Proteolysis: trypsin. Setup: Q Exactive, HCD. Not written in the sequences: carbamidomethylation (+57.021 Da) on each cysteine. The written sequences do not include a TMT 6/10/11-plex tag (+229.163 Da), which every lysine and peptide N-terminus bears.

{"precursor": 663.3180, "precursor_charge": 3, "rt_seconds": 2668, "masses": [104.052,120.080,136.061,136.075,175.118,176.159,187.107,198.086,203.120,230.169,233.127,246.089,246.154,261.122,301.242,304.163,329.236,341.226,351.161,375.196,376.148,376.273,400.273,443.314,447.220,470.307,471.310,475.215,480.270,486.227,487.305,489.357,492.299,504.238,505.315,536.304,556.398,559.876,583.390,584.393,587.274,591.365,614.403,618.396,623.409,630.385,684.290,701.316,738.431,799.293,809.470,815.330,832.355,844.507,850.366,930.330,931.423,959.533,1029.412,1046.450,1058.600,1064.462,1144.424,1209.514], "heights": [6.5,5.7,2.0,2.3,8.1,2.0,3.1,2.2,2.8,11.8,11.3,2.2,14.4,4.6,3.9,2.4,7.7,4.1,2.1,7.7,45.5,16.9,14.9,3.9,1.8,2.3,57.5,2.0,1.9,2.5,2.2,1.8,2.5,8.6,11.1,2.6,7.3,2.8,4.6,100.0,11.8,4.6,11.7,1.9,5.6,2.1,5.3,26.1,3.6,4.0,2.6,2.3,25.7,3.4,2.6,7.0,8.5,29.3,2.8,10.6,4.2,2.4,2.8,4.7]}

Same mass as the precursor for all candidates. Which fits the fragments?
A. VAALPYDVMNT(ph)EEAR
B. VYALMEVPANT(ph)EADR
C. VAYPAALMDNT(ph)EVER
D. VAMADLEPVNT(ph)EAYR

Best fit: A
Matched b and y ion counts: 14 for A, 3 for B, 4 for C and 3 for D.

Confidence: 99%
Ion assignments: imm. M = 104.05, imm. Y = 136.08, y1+ = 175.12, cleaved tag = 230.17, internal PY-CO = 233.13, internal MN = 246.09, y2+ = 246.15, internal PY = 261.12, a1+ = 301.24, b1+ = 329.24, y6-H3PO4++ = 351.16, y3+ = 375.20, internal PYD = 376.15, b2+ = 400.27, a3+ = 443.31, b3+ = 471.31, internal PYDV = 475.22, y4-H2O+ = 486.23, y4+ = 504.24, a4+ = 556.40, b4+ = 584.39, y5-H3PO4+ = 587.27, y6-H3PO4+ = 701.32, y6+ = 799.29, y7-H3PO4+ = 832.36, b6+ = 844.51, y7+ = 930.33, y8-H3PO4+ = 931.42, b7+ = 959.53, y9-H3PO4+ = 1046.45, b8+ = 1058.60, y9+ = 1144.42, y10-H3PO4+ = 1209.51